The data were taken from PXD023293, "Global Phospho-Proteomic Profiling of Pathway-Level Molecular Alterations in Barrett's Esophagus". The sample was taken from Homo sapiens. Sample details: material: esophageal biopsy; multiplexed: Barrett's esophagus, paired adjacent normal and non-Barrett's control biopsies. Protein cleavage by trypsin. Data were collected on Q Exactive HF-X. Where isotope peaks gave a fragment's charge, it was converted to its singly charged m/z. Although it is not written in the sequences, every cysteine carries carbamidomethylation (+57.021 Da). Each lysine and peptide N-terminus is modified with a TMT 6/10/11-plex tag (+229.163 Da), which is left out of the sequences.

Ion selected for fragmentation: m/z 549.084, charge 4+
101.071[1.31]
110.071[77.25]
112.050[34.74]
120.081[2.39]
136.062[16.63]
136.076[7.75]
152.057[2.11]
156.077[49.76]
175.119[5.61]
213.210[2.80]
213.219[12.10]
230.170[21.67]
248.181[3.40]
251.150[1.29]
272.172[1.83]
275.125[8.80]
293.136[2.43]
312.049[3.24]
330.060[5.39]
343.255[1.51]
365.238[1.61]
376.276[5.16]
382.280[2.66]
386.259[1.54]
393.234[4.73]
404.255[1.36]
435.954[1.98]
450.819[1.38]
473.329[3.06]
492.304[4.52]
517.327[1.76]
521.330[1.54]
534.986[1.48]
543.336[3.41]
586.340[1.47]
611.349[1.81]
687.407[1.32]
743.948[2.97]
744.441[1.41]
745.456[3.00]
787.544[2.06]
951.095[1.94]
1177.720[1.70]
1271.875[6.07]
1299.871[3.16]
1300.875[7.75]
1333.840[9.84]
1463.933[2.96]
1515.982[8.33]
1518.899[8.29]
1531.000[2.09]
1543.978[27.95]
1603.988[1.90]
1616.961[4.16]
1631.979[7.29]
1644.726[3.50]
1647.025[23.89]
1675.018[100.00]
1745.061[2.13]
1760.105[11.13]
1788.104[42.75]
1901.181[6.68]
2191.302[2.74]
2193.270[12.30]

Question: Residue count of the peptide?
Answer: 13 residues long.

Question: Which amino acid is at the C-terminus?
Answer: It is histidine (H).

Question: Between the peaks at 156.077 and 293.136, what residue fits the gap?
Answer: The distance between the peaks is 137.059, which fits the residue mass of histidine (H), 137.059.

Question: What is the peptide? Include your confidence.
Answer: SKTSNKPLMIIHH
P(correct): 0.95

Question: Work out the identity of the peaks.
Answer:
- y1, 156.077
- y2, 293.136
- y3+++, 136.076
- b6, 1333.840
- b8, 1543.978
- b9, 1675.018
- b10, 1788.104
- b11, 1901.181
- b11++, 951.095
- y2-H2O, 275.125
- a8, 1515.982
- a9, 1647.025
- a10, 1760.105
- int IH, 251.150
- immonium H, 110.071
- tag ion, 230.170

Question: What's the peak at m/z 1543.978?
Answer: The peak at m/z 1543.978 belongs to b8, i.e. the first 8 residues (SKTSNKPL), charge 1+.

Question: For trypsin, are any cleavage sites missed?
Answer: 1, C-terminal to K2.

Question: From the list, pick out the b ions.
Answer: b6, b8, b9, b10 and b11.

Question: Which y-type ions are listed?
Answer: y1, y2 and y3.